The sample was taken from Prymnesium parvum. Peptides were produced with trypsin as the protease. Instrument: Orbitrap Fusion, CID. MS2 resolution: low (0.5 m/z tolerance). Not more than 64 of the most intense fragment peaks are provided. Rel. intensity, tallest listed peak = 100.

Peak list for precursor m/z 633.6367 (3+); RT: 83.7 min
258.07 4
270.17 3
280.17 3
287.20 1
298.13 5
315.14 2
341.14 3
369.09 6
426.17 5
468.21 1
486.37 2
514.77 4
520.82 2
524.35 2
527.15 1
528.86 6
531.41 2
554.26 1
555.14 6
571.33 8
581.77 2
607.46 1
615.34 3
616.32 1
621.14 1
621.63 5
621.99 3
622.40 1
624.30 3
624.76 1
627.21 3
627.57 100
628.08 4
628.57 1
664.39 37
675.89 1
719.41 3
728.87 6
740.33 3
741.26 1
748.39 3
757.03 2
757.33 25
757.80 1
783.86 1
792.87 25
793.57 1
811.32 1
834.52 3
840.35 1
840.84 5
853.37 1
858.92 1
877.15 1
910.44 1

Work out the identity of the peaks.
y(7) at 719.41, y(8) at 834.52, y(10)^2+ at 514.77, y(11)^2+ at 571.33, y(13)^2+ at 664.39, y(14)^2+ at 728.87, y(15)^2+ at 757.33, y(16)^2+ at 792.87, b(2) at 315.14, b(2)-NH3 at 298.13, b(3)-NH3 at 369.09, b(4)-NH3 at 426.17, b(5)-NH3 at 555.14, b(7)-H2O at 740.33, precursor-H2O^3+ at 627.57, b(7)-H2O isotope at 741.26

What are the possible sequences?
QWAGEGELGHDGMIASLK
How sure: 99%

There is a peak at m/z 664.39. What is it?
The peak at m/z 664.39 comes from y(13)^2+, that is, the last 13 residues (GELGHDGMIASLK), charge 2+.